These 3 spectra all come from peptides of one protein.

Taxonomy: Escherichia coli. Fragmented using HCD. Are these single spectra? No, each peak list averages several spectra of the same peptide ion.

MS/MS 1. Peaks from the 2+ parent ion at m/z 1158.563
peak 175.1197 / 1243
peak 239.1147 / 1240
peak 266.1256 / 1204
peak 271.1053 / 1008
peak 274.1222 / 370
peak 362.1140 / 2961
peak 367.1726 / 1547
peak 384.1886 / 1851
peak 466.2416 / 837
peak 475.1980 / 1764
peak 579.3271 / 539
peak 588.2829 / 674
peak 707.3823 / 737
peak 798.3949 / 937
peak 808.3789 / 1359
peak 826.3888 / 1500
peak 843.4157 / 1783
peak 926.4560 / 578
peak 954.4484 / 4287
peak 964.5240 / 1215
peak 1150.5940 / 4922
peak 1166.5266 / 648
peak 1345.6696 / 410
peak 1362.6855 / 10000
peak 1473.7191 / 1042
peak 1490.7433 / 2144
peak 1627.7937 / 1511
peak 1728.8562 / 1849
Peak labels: 175.1197 y1 +R, 466.2416 y3 +QY, 579.3271 y4 +I, 707.3823 y5 +Q, 964.5240 y8 +GSL, 1150.5940 y9 +W, 1362.6855 y11 +PD, 1490.7433 y12 +Q, 1627.7937 y13 +H, 1728.8562 y14 +T, 362.1140 b3 +SNC[Carbamidomethyl], 475.1980 b4 +L, 588.2829 b5 +I, 826.3888 b7 +TH, 954.4484 b8 +Q, 1166.5266 b10 +PD, 1473.7191 y12-NH3, 808.3789 b7-H2O, 798.3949 a7, 926.4560 a8, 239.1147 internal TH, 266.1256 internal HQ, 274.1222 internal C[Carbamidomethyl]L, 367.1726 internal THQ
Proposed peptide: SNC[Carbamidomethyl]LITHQPDWGSLQIQYR
Reliability: 99%

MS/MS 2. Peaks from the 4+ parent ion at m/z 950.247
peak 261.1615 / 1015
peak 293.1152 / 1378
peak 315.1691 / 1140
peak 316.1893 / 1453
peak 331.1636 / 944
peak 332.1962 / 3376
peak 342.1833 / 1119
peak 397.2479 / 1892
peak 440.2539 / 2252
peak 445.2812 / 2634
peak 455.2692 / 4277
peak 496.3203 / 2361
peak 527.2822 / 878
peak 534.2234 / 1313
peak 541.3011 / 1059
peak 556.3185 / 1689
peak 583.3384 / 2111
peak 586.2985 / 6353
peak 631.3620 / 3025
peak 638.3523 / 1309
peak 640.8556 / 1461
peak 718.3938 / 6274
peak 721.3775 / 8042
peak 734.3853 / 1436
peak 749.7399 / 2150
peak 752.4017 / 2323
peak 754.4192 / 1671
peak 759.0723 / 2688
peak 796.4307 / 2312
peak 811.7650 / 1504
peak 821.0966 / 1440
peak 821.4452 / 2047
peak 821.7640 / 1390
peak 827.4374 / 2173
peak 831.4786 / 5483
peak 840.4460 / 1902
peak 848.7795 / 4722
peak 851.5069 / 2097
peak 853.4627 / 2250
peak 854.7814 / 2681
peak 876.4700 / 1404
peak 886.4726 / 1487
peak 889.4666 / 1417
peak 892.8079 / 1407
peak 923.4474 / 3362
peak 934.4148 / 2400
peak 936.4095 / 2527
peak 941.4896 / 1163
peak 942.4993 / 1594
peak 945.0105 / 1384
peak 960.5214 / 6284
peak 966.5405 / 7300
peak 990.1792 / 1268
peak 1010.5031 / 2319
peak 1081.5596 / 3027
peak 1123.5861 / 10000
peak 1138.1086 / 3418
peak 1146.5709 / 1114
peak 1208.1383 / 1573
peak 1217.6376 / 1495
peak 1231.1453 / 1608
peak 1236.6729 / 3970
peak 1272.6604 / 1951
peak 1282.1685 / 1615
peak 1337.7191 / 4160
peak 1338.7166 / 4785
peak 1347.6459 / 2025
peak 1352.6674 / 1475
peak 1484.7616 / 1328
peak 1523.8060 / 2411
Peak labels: 332.1962 y3 +NAK, 445.2812 y4 +L, 631.3620 y5 +W, 718.3938 y6 +S, 831.4786 y7 +L, 960.5214 y8 +E, 1123.5861 y9 +Y, 1236.6729 y10 +L, 1337.7191 y11 +T, 1523.8060 y12 +W, 315.1691 b3 +SLN, 586.2985 b5 +RD, 342.1833 b6 2+ +P, 796.4307 b7 +L, 853.4627 b8 +G, 966.5405 b9 +L, 583.3384 b11 2+ +KA, 640.8556 b12 2+ +D, 754.4192 b14 2+ +NL, 945.0105 b17 2+ +PFH, 1081.5596 b20 2+ +GTD, 721.3775 b20 3+, 1138.1086 b21 2+ +I, 759.0723 b21 3+, 1231.1453 b22 2+ +W, 821.0966 b22 3+, 854.7814 b23 3+ +T, 1272.6604 b23-H2O 2+, 293.1152 internal YE, 821.4452 b22 3+ M+1, 1338.7166 y11 M+1
Proposed peptide: SLNRDPLGLKADNLPFHGTDIWTLYELSWLNAK
Reliability: 99%

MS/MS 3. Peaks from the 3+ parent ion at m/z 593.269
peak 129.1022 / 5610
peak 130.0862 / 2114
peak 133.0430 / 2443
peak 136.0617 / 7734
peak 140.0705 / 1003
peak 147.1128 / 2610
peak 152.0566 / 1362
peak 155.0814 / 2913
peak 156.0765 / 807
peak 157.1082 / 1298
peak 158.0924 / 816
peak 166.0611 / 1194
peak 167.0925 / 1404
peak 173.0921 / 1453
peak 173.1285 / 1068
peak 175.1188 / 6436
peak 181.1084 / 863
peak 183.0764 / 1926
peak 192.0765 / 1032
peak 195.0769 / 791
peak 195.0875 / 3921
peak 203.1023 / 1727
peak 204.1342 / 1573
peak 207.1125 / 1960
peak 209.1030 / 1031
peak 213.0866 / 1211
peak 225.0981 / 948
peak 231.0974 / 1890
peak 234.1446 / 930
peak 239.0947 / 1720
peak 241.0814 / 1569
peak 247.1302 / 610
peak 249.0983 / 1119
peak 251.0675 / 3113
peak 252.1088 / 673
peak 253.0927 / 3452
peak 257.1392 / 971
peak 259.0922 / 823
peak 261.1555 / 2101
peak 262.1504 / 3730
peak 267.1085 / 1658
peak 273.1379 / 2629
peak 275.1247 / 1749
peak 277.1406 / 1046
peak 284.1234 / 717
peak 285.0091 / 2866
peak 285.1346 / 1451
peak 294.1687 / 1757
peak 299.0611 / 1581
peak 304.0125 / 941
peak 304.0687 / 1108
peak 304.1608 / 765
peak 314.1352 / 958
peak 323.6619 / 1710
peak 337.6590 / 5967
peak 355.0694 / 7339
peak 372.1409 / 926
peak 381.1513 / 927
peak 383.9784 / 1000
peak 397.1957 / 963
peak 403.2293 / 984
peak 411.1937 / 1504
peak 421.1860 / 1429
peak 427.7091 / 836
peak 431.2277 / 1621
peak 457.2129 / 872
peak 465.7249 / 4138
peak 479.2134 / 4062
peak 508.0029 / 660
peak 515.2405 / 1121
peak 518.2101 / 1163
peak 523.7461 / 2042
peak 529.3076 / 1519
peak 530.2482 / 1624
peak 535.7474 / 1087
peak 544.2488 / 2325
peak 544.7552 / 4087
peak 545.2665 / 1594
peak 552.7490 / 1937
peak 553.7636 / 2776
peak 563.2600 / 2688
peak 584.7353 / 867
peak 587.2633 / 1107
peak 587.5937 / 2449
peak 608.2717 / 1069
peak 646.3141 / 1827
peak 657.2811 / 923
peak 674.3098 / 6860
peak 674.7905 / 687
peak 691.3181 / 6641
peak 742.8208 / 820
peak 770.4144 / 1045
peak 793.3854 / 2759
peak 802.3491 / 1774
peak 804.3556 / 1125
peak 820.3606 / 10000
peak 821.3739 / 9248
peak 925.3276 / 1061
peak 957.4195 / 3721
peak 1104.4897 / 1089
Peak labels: 175.1188 y1 +R, 304.1608 y2 +E, 403.2293 y3 +V, 563.2600 y4 +C[Carbamidomethyl], 691.3181 y5 +Q, 820.3606 y6 +E, 957.4195 y7 +H, 479.2134 y7 2+, 1104.4897 y8 +F, 552.7490 y8 2+, 742.8208 y11 2+ +HNE, 294.1687 b2 +RH, 431.2277 b3 +H, 545.2665 b4 +N, 273.1379 b4 2+, 674.3098 b5 +E, 337.6590 b5 2+, 821.3739 b6 +F, 411.1937 b6 2+, 544.2488 b8 2+ +HE, 608.2717 b9 2+ +Q, 802.3491 b12 2+ +C[Carbamidomethyl]VE, 157.1082 y1-H2O, 158.0924 y1-NH3, 277.1406 b2-NH3, 207.1125 b3-H2O 2+, 657.2811 b5-NH3, 804.3556 b6-NH3, 646.3141 a5, 793.3854 a6, 587.2633 precursor-H2O 3+, 587.5937 precursor-NH3 3+, 247.1302 internal HH-CO, 249.0983 internal HE-H2O, 252.1088 internal HN, 257.1392 internal FH-CO, 267.1085 internal HE, 275.1247 internal HH, 285.1346 internal FH, 381.1513 internal HNE, 518.2101 internal HHNE, 133.0430 Imm-C(cam)
Proposed peptide: RHHNEFHEQC[Carbamidomethyl]VER
Reliability: 99%

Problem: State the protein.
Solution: NADPH-dependent 7-cyano-7-deazaguanine reductase (queF, Q46920).

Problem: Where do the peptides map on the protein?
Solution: SLNRDPLGLKADNLPFHGTDIWTLYELSWLNAK (36-68), SNCLITHQPDWGSLQIQYR (188-206), RHHNEFHEQCVER (223-235).

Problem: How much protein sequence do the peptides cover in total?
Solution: 23% of the sequence (65 out of 282 residues).